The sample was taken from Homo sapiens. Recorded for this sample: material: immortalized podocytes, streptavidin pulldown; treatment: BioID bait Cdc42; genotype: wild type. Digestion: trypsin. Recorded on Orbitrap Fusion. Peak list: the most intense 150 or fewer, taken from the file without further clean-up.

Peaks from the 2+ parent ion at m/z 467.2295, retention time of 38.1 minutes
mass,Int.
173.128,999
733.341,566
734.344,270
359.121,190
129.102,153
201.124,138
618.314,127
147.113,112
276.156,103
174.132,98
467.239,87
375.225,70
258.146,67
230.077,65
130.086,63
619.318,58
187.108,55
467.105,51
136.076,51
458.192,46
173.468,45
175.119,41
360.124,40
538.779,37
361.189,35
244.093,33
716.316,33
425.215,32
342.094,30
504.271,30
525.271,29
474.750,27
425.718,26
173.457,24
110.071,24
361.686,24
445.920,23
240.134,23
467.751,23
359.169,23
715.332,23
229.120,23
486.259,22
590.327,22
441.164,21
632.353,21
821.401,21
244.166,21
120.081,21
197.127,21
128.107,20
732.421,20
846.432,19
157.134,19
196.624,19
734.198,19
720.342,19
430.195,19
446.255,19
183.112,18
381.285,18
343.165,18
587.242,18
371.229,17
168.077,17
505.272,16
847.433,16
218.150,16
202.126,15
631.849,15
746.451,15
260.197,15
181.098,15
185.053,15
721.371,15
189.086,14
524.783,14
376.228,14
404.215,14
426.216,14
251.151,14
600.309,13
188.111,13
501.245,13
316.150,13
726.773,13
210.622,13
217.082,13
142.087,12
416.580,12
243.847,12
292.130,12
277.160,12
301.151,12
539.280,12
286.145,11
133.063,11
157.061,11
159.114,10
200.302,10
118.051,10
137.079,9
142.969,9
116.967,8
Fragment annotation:
- y1-H2O, 129.102
- y1-NH3, 130.086
- y1, 147.113
- a2, 173.128
- a2 iso1, 174.132
- b2-H2O, 183.112
- b2, 201.124
- b2 iso1, 202.126
- LD internal, 229.120
- DN internal, 230.077
- NE internal, 244.093
- y2-H2O, 258.146
- y2, 276.156
- y2 iso1, 277.160
- y5-NH3^2, 301.151
- b3, 316.150
- LDN internal, 343.165
- DNE internal, 359.121
- DNE internal iso1, 360.124
- y3, 375.225
- y3 iso1, 376.228
- b4, 430.195
- DNEV internal, 458.192
- y4-H2O, 486.259
- y4, 504.271
- y4 iso1, 505.272
- y5-H2O, 600.309
- y5, 618.314
- y5 iso1, 619.318
- y6-H2O, 715.332
- y6-NH3, 716.316
- y6, 733.341
- y6 iso1, 734.344
- y7, 846.432
- y7 iso1, 847.433
Sequence: SLDNEVEK - near certain
Modifications: none
Monoisotopic mass: 932.4451 Da
Species: Homo sapiens
Measured neutral mass: 932.444 Da